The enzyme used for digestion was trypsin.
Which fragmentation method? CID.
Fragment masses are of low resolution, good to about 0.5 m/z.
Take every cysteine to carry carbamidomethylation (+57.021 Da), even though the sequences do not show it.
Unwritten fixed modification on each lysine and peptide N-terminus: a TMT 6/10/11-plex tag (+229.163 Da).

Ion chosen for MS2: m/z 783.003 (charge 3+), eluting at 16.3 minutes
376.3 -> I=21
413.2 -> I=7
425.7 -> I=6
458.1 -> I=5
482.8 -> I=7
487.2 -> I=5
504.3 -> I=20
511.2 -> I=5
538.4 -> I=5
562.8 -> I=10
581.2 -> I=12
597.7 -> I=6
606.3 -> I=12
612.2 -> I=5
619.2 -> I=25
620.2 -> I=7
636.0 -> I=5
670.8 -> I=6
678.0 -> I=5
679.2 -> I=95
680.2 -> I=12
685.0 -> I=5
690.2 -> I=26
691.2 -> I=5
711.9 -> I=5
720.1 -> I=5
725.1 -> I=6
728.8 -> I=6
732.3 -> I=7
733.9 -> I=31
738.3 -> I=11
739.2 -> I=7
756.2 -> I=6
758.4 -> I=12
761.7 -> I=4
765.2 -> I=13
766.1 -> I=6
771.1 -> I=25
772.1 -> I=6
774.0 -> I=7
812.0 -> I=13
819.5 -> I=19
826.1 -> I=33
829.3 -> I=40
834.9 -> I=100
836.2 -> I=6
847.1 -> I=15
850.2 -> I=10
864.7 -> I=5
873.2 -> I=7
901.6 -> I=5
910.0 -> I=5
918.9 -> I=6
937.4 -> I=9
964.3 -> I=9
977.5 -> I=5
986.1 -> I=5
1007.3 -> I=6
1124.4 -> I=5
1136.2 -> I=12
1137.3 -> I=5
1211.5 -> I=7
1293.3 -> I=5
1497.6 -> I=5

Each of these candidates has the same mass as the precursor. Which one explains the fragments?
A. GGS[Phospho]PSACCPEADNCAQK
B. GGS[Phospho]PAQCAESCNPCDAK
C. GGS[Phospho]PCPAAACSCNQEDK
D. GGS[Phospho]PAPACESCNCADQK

(D)

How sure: confident, 99%
Peak identities: y1 at 376.3 | b3-H3PO4 at 413.2 | y5++ at 425.7 | y2-NH3 at 487.2 | b8++ or y2 at 504.3 | b3 at 511.2 | y7++ or b10-H3PO4++ at 562.8 | b5-H3PO4 at 581.2 | y8++ at 606.3 | b10++ at 612.2 | y3 at 619.2 | y3 M+1 at 620.2 | y9++ at 670.8 | b5 at 679.2 | b5 M+1 at 680.2 | y4 at 690.2 | y4 M+1 at 691.2 | b6-H2O at 758.4 | y12-H2O++ or y12-NH3++ at 826.1 | b13++ at 829.3 | y12++ at 834.9 | b7 at 847.1 | y5 at 850.2 | b14++ at 864.7 | b15-H3PO4++ at 873.2 | y14++ at 918.9 | b16-H3PO4++ at 937.4 | y6 at 964.3 | b16++ at 986.1 | b8 at 1007.3 | y7 at 1124.4 | b9 at 1136.2 | b9 M+1 at 1137.3 | y8 at 1211.5 | b12 at 1497.6